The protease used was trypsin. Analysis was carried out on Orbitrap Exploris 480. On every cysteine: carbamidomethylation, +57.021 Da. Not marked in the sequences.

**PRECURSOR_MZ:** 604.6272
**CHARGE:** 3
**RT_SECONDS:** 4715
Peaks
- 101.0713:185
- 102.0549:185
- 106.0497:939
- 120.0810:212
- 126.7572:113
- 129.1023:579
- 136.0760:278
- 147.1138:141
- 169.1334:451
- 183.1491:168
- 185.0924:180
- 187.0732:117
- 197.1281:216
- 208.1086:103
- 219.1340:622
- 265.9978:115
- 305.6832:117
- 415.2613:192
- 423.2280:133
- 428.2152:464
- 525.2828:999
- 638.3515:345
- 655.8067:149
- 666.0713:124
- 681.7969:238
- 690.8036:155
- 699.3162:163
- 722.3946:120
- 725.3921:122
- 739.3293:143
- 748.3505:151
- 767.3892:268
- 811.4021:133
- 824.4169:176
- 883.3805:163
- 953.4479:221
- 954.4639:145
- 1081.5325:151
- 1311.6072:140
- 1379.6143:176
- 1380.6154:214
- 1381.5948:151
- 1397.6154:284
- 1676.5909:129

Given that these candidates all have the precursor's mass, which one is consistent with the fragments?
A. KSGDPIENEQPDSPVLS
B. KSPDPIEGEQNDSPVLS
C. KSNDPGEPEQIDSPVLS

Answer: B
Matched fragment ions of the b and y series: 6 for A, 12 for B and 6 for C.

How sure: 0.99
Labelled peaks: y1+ at 106.05 | y2+ at 219.13 | b4+ at 428.22 | int PV-CO at 169.13 | b6+ at 638.35 | b13+ at 1397.62 | b7+ at 767.39 | b9+ at 953.45 | int PV at 197.13 | b13-NH3+ at 1380.62 | y4+ at 415.26 | Imm-Q at 101.07 | Imm-E at 102.05 | int SP at 185.09 | b13-H2O+ at 1379.61 | b8+ at 824.42 | b13++ at 699.32 | b13-NH3++ at 690.80 | b10+ at 1081.53 | b12++ at 655.81 | b14-NH3++ at 739.33 | int PDPI at 423.23 | int EG at 187.07